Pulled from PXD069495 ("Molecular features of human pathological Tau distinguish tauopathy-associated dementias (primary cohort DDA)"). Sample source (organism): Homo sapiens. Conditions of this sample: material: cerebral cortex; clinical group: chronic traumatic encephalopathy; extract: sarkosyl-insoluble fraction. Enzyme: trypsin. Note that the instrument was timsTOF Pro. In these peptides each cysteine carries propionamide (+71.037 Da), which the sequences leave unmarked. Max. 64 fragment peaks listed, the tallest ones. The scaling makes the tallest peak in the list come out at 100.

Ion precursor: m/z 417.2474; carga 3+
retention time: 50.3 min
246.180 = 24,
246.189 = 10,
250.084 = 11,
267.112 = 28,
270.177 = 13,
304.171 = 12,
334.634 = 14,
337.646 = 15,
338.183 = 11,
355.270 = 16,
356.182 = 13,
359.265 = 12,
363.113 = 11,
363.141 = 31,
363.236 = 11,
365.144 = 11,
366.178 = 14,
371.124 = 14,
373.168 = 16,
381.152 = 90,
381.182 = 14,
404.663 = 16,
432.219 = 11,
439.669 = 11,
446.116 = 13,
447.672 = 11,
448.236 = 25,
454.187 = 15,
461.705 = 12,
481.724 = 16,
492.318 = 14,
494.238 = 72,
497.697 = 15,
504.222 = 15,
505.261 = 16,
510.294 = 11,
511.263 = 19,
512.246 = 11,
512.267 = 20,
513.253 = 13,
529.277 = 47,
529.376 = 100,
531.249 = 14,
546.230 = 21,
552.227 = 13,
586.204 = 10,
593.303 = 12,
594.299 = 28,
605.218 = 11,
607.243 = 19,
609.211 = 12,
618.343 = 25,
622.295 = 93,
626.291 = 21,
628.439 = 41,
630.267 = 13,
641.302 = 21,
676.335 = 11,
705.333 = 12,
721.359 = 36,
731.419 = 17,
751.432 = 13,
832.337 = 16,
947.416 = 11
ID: EHNLQVLGLVK - 0.98
Modifications: none
Precursor error: +1.1 ppm
Bond coverage: 7 of 10
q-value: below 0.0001
From protein: Neogenin (NEO1, Q92859)
Position in protein: 392-402
Species: Homo sapiens
Order not fixed by the main ion series: E1-H2, L7-G8, V10-K11
Matched peaks:
| m/z | ion |
|---|---|
| 246.180 | y2+ |
| 267.112 | b2+ |
| 359.265 | y3+ |
| 363.141 | b3-H2O+ |
| 381.152 | b3+ |
| 492.318 | y9++ |
| 494.238 | b4+ |
| 529.376 | y5+ |
| 594.299 | a5+ |
| 622.295 | b5+ |
| 628.439 | y6+ |
| 721.359 | b6+ |